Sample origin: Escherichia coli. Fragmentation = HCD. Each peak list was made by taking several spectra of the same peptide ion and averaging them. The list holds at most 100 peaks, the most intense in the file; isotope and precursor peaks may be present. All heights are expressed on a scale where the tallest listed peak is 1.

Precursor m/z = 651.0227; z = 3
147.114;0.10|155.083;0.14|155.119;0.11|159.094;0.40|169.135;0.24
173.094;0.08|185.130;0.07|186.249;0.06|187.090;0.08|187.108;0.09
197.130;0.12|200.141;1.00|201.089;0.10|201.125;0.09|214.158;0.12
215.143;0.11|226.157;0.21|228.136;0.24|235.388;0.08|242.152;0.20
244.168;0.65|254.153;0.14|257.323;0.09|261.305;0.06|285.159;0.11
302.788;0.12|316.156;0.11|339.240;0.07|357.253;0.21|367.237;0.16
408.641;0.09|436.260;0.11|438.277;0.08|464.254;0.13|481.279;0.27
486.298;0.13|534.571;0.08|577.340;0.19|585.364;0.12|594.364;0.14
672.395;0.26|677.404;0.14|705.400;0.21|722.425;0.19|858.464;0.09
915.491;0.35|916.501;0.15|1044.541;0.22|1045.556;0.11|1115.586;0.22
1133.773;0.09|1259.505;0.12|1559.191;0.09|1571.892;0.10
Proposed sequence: (+58.01)-GLGPVLQIAEGWSVELPK, secure
Molecular formula: C90H143N21O27; Calculated mass: 1950.0462 Da; Share of listed intensity explained: 49%; Cleavages seen: 10 of 17; Taxon: Escherichia coli
Annotation:
147.11  y1
159.09  Imm-W
201.13  a2
226.16  y2-H2O
244.17  y2
254.15  internal-GPV
316.16  internal-SVE
339.24  y3-H2O
357.25  y3
367.24  internal-LGPV
438.28  internal-PVLQ
464.25  b5-H2O
486.30  y4
577.34  b6-H2O
585.36  y5
672.40  y6
705.40  b7-H2O
858.46  y7
915.49  y8
916.50  y8 M+1
1044.54  y9
1045.56  y9 M+1
1115.59  y10